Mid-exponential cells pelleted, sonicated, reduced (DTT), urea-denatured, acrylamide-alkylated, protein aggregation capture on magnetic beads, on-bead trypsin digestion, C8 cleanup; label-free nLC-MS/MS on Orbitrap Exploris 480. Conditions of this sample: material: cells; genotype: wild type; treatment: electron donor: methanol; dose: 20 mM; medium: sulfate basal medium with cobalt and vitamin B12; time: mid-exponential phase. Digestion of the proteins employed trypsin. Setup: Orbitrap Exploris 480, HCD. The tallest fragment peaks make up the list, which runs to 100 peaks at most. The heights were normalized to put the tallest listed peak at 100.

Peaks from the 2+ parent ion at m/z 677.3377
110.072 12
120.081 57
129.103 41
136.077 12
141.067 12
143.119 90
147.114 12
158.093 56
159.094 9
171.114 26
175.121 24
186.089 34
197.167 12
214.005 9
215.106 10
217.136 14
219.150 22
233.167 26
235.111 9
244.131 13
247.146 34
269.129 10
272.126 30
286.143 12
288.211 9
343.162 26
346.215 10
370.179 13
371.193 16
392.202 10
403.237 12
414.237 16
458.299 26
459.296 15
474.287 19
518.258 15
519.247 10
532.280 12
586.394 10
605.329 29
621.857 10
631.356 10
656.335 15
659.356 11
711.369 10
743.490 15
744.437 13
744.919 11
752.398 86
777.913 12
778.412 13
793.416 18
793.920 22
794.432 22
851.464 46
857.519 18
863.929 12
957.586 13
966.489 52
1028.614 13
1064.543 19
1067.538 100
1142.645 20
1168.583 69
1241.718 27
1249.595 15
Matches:
- NATTDVFMLWR - near certain, 99%
Elemental formula: C61H92N16O17S; Calculated mass: 1352.6547 Da; From protein: lipoate--protein ligase (C3Y92_04435, A0A4P6HYU1); Position in protein: 24-34
Fragment matches:
- 120.081: imm(F)
- 158.093: a2
- 159.094: imm(W)
- 175.121: y1
- 186.089: b2
- 215.106: internal DV
- 219.150: internal VF-CO
- 247.146: internal VF
- 269.129: b3-H2O
- 370.179: b4-H2O
- 392.202: internal FML
- 474.287: y3
- 605.329: y4
- 752.398: y5
- 851.464: y6
- 966.489: y7
- 1067.538: y8
- 1168.583: y9
Likely co-fragmented peptide: AVDGVVFVVDAVDGVKPLTK [z=3] - y1 147.114, b2 171.114, b3 286.143, b4 343.162, y4 458.299, y5 586.394, y8 857.519, y11 1142.645, y12 1241.718